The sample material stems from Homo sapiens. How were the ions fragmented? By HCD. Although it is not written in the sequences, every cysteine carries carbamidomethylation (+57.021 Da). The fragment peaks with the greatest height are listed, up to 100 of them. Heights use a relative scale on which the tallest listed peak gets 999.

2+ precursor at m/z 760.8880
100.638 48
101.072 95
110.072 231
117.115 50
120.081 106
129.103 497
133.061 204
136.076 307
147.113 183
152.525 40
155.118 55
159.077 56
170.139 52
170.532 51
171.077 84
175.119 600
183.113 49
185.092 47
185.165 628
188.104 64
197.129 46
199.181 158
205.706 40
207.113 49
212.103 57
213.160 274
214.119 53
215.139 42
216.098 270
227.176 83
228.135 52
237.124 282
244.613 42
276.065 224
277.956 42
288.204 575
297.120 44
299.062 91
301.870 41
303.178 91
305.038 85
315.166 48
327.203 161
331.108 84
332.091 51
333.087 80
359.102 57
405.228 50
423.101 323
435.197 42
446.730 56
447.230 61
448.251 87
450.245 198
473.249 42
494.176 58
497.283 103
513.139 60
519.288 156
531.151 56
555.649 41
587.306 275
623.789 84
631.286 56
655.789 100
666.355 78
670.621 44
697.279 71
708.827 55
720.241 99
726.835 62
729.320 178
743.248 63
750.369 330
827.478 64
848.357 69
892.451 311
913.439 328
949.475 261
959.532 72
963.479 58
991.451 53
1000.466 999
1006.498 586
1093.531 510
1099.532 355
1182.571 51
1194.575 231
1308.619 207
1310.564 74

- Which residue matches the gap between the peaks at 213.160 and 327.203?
  gap=114.043; residue=asparagine (N); residue mass=114.043

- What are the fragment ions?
  imm F (120.081), y(1)+ (175.119), a(2)+ (185.165), internal GGP (212.103), b(2)+ (213.160), internal VNT (315.166), b(3)+ (327.203), y(8)++ (446.730), y(8)++ M+1 (447.230), y(4)+ (448.251), y(5)+ (519.288), y(6)+ (666.355), y(8)+ (892.451), y(9)+ (949.475), y(10)+ (1006.498), y(11)+ (1093.531), y(12)+ (1194.575), y(13)+ (1308.619)

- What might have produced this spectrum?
  IVNTSGGPEFASSVR
Match probability: 0.99

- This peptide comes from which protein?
  Epidermal growth factor receptor kinase substrate 8-like protein 1 (EPS8L1, Q8TE68), residues 356 to 370.

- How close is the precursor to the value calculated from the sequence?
  A theoretical m/z of 760.8888 puts the error at -1.1 ppm.

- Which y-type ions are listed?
  y1, y4, y5, y6, y8, y9, y10, y11, y12 and y13.

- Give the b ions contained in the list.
  b2 and b3.